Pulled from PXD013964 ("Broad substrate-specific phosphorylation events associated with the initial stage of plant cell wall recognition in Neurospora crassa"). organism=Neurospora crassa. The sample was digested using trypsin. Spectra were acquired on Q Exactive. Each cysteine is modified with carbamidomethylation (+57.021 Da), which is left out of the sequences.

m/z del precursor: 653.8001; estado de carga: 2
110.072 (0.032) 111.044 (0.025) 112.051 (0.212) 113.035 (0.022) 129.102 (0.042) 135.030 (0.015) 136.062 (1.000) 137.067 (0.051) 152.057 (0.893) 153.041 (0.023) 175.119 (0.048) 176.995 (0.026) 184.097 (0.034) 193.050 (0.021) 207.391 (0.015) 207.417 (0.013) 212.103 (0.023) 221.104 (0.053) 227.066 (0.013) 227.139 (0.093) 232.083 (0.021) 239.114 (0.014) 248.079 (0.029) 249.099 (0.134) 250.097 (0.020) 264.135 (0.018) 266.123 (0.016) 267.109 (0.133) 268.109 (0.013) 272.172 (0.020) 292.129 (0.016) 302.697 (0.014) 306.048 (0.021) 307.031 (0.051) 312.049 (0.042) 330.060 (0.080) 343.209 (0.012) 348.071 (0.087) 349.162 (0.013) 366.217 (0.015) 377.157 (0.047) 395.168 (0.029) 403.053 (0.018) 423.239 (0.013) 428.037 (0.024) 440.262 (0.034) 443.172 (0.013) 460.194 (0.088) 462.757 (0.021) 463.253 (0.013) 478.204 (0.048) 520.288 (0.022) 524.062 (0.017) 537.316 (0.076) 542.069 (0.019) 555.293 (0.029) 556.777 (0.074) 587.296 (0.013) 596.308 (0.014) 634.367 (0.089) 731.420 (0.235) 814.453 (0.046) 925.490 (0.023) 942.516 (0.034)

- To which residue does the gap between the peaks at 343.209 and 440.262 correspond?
  The gap amounts to 97.053; the matching residue is proline (P) at residue mass 97.053.

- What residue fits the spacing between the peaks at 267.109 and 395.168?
  Between the peaks lies a gap of 128.059, matching glutamine (Q), for which the residue mass is 128.059.

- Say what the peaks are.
  H immonium 110.072, y1 175.119, a2 239.114, b2-H2O 249.099, b2 267.109, y3 343.209, y7(2+) 366.217, b3-H2O 377.157, b3 395.168, y4-NH3 423.239, y4 440.262, b4-H3PO4 478.204, y5-NH3 520.288, y5 537.316, y6 634.367, y7 731.420, y8-H3PO4 814.453, y9-H3PO4 942.516

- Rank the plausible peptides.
  1. EHQT[Phospho]PPPPPAR [99%]